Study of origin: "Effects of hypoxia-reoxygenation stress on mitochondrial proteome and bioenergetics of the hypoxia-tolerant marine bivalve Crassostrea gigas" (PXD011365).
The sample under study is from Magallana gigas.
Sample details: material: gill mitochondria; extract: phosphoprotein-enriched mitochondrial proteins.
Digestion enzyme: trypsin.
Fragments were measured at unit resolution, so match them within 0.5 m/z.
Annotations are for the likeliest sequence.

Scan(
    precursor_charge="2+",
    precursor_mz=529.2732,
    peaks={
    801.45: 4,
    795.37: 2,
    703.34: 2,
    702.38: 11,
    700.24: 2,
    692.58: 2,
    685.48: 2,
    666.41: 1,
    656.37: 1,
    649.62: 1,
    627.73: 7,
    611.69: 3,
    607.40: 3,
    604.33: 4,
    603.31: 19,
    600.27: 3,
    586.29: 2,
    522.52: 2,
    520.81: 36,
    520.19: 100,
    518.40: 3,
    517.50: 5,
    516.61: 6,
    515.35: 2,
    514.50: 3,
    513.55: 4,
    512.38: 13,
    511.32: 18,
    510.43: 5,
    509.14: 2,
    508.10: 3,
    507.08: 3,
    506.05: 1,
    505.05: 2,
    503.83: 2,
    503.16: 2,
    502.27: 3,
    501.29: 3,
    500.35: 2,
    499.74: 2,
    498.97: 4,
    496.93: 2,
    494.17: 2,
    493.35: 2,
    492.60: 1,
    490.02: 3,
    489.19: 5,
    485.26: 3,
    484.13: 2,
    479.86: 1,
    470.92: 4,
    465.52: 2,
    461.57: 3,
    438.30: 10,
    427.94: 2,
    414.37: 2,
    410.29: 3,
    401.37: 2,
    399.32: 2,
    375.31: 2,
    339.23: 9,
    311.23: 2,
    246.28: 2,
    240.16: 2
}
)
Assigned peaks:
  489.19 y4
  603.31 y5 +N
  702.38 y6 +V
  801.45 y7 +V
  240.16 b2-NH3
  339.23 b3-NH3
  438.30 b4-NH3
  520.19 prec-H2O²⁺
  604.33 y5+i
  703.34 y6+i
Sequence: QQVVNNEAR
How sure: 99%
PTMs: none | Elemental formula: C42H72N16O16 | Theoretical neutral mass: 1056.5312 Da | Precursor mass error: +0.6 ppm | Neutral mass: 1056.532 Da | Residues the ladder does not order: N6-R9